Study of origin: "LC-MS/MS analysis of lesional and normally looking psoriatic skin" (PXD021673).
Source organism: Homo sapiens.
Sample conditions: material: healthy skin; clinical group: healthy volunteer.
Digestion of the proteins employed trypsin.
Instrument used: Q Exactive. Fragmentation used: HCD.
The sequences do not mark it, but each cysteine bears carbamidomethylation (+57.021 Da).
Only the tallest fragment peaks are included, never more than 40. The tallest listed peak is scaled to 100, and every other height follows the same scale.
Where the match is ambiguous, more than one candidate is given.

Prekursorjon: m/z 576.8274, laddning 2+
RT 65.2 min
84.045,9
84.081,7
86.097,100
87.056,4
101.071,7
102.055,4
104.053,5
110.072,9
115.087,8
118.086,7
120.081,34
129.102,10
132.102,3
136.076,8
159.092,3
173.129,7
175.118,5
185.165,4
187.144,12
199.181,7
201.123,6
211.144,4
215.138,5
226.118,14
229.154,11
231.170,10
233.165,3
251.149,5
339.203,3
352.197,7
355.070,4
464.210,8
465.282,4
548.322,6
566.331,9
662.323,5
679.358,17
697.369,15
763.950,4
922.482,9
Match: TIHLTMPQLV
Estimated confidence: 0.99
Chemical formula: C52H89N13O14S; Calculated mass: 1151.6373 Da; Explained intensity: 63%; Bond coverage: 7 of 9; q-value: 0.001; Protein match: Angiotensinogen (AGT, P01019); Residues: 367-376; Species: Homo sapiens; Observed mass: 1151.640 Da; Order not shown by the fragments: T1-I2, P7-Q8
Annotation: immonium L/I = 86.097, b6-H2O+ = 679.358, b6+ = 697.369, int(PQ) = 226.118, a2+ = 187.144, y2+ = 231.170, b8+ = 922.482, immonium H = 110.072, immonium Q-NH3 = 84.045, b5+ = 566.331, immonium Q = 101.071, b3+ = 352.197, y1+ = 118.086, b5-H2O+ = 548.322, b2+ = 215.138, immonium M = 104.053, int(IH) = 251.149, b4+ = 465.282, int(PQL) = 339.203